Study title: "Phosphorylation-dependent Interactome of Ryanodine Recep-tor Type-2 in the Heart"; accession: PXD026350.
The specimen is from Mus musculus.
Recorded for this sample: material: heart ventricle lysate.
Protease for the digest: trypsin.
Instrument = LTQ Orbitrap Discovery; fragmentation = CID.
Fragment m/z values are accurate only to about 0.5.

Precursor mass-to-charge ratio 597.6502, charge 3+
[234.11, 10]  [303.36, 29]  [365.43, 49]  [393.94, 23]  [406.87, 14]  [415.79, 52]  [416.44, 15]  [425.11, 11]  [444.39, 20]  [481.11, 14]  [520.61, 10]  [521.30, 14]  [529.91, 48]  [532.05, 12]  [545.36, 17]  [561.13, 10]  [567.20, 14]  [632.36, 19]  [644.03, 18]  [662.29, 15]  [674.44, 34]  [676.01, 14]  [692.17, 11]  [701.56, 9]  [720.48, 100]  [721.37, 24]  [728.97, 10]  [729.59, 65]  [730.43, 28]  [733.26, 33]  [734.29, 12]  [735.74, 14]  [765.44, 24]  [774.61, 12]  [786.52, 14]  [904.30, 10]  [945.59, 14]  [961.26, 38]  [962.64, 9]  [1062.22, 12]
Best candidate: [Carbamidomethyl]-GFKDLDLDTPSIEKR [0.70]
Peaks accounted for: 234.11 -> a2 | 303.36 -> y2 | 365.43 -> y6++ | 406.87 -> y7-H2O++ | 415.79 -> y7++ | 481.11 -> b8++ | 529.91 -> y9++ | 532.05 -> b9++ | 545.36 -> y4 | 632.36 -> y5 | 644.03 -> y11++ | 701.56 -> y12++ | 729.59 -> y6 | 730.43 -> y6 iso1 | 733.26 -> b6 | 734.29 -> b6 iso1 | 765.44 -> y13++ | 945.59 -> y8 | 961.26 -> b8